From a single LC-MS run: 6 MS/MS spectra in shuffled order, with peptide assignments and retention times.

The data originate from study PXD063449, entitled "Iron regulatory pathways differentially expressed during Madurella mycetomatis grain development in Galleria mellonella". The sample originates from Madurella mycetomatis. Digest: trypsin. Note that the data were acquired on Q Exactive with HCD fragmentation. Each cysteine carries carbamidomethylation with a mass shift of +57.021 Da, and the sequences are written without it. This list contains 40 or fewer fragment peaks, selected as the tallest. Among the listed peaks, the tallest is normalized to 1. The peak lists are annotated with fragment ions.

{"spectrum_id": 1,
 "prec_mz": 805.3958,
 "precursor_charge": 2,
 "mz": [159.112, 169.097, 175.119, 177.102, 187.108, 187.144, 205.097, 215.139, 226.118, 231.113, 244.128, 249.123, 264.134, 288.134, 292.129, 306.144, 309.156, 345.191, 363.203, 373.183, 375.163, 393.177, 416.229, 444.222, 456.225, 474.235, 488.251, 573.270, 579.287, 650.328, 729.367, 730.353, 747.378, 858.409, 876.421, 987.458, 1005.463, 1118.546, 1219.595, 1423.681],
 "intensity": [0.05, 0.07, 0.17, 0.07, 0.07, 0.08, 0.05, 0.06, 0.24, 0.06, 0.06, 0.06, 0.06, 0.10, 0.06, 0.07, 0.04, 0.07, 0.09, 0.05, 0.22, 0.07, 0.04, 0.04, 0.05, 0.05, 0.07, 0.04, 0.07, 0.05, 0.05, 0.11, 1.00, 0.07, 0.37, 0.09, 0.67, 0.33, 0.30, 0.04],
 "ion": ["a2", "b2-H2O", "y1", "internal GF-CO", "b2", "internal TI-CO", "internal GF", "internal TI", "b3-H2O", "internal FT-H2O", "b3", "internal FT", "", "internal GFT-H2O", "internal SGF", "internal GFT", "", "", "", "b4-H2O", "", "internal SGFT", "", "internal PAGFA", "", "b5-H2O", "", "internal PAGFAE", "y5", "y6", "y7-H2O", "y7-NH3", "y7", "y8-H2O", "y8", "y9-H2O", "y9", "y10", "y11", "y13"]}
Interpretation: VSGFTIEEPAGFAER
Reliability: 99%
Recorded at 55.3 min

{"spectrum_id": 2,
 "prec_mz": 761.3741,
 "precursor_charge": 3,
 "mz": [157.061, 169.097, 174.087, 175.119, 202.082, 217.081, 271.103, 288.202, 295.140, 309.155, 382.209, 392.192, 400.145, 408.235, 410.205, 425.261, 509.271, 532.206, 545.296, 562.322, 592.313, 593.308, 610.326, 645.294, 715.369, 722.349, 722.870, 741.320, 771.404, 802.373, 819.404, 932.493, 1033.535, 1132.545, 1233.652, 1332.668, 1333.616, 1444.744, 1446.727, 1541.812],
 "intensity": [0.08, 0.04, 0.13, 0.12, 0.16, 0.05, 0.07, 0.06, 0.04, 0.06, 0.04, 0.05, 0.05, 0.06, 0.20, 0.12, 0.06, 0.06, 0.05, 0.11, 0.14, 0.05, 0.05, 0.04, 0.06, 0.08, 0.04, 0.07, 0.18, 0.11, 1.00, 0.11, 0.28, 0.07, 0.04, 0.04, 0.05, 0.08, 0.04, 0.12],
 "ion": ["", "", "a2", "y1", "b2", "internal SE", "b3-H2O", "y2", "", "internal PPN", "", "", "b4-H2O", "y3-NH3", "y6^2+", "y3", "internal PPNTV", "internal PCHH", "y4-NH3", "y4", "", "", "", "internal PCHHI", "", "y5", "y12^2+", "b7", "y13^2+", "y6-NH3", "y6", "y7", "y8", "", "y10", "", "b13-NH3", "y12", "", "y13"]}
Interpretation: NSSEVSHPPNTVTIPCHHIR
Reliability: 99%
Recorded at 21.2 min

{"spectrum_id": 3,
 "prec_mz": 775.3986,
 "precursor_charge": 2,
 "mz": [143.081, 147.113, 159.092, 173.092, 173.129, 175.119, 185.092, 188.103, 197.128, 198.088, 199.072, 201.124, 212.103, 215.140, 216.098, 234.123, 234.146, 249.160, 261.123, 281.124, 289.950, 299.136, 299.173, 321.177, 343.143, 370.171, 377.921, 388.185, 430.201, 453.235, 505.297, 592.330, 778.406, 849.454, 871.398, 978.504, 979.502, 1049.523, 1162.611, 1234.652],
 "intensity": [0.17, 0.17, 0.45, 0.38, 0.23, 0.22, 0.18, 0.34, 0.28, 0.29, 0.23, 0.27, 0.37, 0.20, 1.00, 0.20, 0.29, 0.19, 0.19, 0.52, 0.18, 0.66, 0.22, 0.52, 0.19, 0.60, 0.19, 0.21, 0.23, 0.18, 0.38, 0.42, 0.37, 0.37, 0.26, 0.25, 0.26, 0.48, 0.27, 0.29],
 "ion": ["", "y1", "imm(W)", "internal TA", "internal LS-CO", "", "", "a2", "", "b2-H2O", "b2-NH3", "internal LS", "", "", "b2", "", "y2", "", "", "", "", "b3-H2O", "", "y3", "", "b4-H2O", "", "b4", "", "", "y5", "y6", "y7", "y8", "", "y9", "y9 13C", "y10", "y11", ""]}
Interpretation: NTTAIAEAWSALSSK
Reliability: 99%
Recorded at 64.7 min

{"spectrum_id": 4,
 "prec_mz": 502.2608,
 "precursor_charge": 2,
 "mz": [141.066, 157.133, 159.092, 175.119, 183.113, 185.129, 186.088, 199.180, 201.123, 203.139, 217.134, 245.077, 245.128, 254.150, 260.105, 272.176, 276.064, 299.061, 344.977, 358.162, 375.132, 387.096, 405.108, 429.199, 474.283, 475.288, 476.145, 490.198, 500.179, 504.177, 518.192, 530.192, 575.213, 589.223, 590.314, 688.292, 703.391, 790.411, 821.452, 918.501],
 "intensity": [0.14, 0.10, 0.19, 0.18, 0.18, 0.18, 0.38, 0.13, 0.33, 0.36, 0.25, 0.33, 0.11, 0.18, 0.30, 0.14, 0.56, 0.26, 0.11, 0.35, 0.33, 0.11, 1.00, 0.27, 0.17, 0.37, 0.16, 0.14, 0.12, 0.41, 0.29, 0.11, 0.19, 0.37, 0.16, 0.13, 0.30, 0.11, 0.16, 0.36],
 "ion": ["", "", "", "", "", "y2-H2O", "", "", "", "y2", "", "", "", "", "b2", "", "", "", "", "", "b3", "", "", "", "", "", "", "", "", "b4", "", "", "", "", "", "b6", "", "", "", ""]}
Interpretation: VCDEIAIIA
Reliability: 99%
Recorded at 62.9 min

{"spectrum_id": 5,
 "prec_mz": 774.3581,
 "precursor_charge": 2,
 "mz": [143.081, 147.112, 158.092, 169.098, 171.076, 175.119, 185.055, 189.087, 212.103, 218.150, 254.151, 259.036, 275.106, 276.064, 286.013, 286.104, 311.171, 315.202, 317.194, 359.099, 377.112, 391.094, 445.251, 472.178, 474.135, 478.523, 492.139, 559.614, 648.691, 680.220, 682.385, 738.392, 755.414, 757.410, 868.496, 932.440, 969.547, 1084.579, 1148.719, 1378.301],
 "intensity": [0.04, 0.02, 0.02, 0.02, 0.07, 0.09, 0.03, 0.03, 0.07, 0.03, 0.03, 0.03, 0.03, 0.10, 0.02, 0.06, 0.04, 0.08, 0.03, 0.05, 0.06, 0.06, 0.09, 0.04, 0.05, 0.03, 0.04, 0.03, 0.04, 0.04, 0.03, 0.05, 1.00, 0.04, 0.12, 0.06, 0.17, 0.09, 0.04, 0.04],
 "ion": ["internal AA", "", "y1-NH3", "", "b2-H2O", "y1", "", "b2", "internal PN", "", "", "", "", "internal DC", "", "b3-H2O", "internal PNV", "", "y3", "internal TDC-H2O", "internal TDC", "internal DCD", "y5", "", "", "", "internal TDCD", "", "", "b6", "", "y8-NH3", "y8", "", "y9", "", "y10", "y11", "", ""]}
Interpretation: STDCDTLPNVGAAAR
Reliability: 99%
Recorded at 30.8 min

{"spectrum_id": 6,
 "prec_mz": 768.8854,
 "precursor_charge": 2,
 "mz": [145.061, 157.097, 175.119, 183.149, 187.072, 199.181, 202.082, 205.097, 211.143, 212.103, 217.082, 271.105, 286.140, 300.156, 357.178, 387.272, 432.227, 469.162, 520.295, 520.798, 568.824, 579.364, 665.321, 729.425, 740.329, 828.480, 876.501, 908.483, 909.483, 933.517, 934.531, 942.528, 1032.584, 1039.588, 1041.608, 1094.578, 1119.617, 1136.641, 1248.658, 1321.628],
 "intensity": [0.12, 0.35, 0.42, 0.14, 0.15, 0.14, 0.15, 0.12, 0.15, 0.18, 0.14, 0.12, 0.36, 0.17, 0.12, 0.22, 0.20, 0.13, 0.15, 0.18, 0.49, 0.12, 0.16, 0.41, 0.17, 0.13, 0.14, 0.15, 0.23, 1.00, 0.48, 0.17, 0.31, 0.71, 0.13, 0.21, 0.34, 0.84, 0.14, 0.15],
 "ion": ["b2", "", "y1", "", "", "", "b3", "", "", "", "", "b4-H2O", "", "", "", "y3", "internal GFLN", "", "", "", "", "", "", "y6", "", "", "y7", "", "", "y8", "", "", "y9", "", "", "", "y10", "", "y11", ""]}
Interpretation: SGGSESVGFLNDIVR
Reliability: 99%
Recorded at 60.5 min